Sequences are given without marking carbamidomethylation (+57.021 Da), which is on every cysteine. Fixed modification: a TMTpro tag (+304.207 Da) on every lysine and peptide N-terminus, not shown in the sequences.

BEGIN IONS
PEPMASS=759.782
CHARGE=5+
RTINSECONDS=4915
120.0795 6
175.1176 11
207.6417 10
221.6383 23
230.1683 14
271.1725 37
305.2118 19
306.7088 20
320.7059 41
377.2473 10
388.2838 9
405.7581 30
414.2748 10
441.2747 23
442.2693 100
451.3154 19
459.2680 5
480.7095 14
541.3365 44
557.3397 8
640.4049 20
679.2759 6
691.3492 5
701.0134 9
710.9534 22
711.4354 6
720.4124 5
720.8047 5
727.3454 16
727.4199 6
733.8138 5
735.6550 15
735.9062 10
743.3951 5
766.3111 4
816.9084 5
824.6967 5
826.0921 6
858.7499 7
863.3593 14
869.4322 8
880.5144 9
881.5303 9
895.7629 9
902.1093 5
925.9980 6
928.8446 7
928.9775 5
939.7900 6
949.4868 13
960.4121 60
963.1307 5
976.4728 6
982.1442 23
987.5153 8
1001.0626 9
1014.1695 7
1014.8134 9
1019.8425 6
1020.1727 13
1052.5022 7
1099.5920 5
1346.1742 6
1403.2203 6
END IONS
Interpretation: HVVLGAIENKVES[+79.9663]KGNS[+79.9663]PPSSGEACR
Match probability: 0.99
Mods: phosphorylation on S13 and phosphorylation on S17
Theoretical neutral mass: 3793.9045 Da
Explained intensity: 57%
Bond coverage: 12 of 25
Protein's organism: Homo sapiens
Stretches of unproven order: I7-K10, V11-S17, S21-C25
Assigned peaks: y1 at 175.1176 | b1^2+ at 221.6383 | b2^2+ at 271.1725 | whole tag at 305.2118 | b3^2+ at 320.7059 | b4^2+ at 377.2473 | b5^2+ at 405.7581 | a1 at 414.2748 | b6^2+ at 441.2747 | b1 at 442.2693 | y9^2+ at 480.7095 | b2 at 541.3365 | b10^3+ at 557.3397 | b3 at 640.4049 | y6 at 679.2759 | y7 at 766.3111 | y13-H3PO4^2+ at 816.9084 | y8 at 863.3593 | y9 at 960.4121 | y22^3+ at 1014.8134 | y23^3+ at 1052.5022

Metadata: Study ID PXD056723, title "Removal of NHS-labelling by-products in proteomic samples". The study covers Homo sapiens and Bos taurus. Sample details: strain: Expi293; material: cell line tryptic peptides; treatment: pooled quench conditions; extract: phosphopeptide enriched (Zr IMAC); pooled channels: Tris, hydroxylamine, methylamine quench. The digest was prepared with trypsin. The fragmentation method was HCD, and the measurements were made on Orbitrap Ascend.